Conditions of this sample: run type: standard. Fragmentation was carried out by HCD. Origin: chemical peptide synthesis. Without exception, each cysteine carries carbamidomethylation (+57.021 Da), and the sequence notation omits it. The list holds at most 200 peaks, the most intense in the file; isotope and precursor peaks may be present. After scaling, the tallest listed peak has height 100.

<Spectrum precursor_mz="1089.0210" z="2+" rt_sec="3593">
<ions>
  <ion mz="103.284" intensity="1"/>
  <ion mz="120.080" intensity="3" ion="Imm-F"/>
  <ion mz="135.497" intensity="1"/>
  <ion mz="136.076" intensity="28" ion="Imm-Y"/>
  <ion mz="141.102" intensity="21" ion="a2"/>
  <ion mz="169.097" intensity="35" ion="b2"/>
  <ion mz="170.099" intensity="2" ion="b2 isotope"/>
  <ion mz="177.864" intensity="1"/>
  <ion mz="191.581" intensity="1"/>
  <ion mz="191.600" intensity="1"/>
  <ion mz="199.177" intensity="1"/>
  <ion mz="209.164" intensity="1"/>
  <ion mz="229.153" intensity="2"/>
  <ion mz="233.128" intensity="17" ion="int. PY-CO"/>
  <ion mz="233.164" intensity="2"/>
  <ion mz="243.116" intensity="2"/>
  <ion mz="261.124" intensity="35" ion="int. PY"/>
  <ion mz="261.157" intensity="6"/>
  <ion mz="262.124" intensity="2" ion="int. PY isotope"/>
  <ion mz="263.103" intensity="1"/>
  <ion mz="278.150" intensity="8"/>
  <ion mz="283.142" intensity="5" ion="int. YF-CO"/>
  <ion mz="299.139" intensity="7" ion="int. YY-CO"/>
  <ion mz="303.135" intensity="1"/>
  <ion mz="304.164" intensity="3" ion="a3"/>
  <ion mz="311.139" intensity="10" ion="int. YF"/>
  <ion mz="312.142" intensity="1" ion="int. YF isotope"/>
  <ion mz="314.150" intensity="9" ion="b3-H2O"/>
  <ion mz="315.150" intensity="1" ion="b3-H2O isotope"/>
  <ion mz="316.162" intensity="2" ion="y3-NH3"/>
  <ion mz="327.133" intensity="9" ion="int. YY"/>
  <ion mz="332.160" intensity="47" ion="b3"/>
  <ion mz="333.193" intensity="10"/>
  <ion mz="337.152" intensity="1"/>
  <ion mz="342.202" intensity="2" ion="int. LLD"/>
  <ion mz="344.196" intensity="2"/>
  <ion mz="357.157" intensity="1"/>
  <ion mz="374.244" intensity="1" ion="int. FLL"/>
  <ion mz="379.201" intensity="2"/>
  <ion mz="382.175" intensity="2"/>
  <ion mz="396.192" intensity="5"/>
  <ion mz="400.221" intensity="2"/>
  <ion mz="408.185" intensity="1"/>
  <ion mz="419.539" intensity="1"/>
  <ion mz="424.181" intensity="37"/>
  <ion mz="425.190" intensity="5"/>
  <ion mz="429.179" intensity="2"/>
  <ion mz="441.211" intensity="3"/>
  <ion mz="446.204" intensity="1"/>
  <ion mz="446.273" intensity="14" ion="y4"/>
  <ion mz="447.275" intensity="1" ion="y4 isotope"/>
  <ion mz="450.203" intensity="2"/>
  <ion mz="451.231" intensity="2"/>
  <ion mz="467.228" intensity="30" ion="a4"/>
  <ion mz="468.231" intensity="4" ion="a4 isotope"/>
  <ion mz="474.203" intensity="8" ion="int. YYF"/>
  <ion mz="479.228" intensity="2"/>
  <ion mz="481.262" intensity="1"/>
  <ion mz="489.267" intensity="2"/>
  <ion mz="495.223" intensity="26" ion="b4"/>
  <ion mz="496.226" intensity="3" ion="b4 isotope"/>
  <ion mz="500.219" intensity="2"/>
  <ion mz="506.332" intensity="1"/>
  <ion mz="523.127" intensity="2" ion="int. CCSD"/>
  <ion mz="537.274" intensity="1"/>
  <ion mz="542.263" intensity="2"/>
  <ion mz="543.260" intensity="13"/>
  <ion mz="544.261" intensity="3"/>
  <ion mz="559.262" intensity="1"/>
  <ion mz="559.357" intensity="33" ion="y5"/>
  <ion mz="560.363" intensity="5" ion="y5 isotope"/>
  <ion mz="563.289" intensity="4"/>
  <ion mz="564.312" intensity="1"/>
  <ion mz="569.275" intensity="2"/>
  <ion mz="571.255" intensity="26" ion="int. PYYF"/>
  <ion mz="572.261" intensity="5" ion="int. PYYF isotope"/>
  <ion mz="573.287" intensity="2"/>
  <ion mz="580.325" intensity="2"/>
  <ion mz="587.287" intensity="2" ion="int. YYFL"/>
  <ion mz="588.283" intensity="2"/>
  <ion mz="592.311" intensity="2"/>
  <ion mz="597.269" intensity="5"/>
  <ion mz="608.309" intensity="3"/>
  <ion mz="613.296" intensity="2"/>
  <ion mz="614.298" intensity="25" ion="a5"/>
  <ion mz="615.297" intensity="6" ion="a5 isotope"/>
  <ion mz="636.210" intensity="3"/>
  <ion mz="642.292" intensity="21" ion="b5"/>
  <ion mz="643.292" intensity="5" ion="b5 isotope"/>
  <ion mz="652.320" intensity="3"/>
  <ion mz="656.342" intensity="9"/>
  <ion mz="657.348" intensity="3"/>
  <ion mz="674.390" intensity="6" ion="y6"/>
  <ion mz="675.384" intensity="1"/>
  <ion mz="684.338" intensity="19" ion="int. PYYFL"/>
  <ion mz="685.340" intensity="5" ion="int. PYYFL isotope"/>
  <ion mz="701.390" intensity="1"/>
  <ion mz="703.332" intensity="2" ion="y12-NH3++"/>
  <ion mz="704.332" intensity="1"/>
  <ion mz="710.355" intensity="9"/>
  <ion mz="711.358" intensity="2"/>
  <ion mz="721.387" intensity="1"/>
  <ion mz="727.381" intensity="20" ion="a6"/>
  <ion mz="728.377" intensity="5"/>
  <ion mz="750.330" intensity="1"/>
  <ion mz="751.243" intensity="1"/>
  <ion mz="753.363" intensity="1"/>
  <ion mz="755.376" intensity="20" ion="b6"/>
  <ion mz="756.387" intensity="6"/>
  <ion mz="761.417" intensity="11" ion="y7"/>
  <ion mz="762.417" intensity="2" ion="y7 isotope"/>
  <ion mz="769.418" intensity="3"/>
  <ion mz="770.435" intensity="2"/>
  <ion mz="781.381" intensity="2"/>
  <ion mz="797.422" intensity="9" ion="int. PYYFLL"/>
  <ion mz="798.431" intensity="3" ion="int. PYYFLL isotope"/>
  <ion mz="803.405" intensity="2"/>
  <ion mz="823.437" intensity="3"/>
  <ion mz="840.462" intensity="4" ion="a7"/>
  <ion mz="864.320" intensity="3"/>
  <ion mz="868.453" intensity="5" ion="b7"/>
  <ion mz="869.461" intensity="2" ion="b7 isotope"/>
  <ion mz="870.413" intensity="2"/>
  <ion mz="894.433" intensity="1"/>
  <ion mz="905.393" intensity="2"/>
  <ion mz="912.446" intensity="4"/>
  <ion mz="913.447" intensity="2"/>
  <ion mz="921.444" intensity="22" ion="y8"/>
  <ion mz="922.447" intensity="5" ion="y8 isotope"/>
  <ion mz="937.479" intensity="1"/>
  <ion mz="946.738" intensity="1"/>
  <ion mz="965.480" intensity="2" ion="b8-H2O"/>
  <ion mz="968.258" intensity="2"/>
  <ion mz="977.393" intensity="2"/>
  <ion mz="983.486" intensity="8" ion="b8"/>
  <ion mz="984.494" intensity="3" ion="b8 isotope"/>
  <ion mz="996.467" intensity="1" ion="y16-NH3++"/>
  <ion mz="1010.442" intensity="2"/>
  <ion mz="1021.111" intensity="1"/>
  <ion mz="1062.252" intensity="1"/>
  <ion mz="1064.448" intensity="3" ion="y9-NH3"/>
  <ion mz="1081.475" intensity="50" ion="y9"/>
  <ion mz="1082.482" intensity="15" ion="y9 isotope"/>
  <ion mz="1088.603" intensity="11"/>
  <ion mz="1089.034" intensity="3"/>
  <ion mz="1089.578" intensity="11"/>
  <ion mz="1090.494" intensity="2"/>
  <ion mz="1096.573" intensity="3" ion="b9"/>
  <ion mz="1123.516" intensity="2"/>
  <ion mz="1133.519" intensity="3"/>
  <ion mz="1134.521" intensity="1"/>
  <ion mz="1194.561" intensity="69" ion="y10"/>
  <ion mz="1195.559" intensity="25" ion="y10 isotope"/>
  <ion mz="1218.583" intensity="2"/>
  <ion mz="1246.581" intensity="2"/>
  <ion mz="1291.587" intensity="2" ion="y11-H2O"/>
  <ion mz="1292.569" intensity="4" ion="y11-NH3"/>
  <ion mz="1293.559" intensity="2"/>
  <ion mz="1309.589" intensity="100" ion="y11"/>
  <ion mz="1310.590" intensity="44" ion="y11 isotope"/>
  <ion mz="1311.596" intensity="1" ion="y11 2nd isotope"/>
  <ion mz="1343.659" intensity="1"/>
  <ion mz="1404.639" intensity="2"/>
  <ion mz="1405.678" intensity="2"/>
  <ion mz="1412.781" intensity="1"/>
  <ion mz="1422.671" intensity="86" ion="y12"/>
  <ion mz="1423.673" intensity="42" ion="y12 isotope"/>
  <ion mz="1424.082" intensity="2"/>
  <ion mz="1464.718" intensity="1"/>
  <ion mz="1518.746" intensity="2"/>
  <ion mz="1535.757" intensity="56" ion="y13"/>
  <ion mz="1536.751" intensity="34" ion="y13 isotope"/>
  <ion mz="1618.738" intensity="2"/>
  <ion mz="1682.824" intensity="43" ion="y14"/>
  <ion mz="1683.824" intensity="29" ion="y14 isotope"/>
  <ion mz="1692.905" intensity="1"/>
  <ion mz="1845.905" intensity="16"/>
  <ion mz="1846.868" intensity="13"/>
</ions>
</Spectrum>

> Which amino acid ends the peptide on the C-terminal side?
Alanine (A)

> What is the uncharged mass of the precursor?
With 1.00728 as the proton mass, (m/z − 1.00728) × 2 = 2176.027 Da.

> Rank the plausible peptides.
APYYFLLDLCCSDILRSA 0.99

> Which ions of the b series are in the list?
b2, b3, b4, b5, b6, b7, b8 and b9.